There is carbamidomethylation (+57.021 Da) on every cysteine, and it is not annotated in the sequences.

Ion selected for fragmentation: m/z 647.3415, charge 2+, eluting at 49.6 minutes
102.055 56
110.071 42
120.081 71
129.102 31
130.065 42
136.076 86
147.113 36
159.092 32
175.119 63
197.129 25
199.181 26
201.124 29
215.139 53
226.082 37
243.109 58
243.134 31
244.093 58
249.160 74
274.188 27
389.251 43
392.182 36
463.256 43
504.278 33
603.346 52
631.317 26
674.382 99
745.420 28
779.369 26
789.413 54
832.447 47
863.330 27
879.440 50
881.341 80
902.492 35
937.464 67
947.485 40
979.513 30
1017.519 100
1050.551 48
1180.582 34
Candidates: {"IYDIDLVTGER": 0.90}
Modified residues: none | Chemical formula: C57H92N14O20 | Monoisotopic mass: 1292.6612 Da | Mass error: +5.6 ppm | Matched intensity: 37% | Backbone bonds with an ion: 7 of 10 | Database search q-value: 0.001 | Source protein: Probable protease II PtrBb [second part] (Oligopeptidase B) (ptrBb, P71834) | Species: Mycobacterium tuberculosis | Precursor neutral mass: 1292.668 Da
Marked peaks: 175.12 y1 +R; 674.38 y6; 789.41 y7 +D; 902.49 y8 +I; 1017.52 y9 +D; 1180.58 y10 +Y; 392.18 b3 +IYD; 832.45 b7; 249.16 a2; 102.06 imm. E; 136.08 imm. Y

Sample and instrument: The study's record names Homo sapiens and Mycobacterium tuberculosis H37Rv. Experimental condition: material: exhaled breath condensate; extract: total protein, trypsin digest. Digestion protease: trypsin. Recorded on Q Exactive HF-X.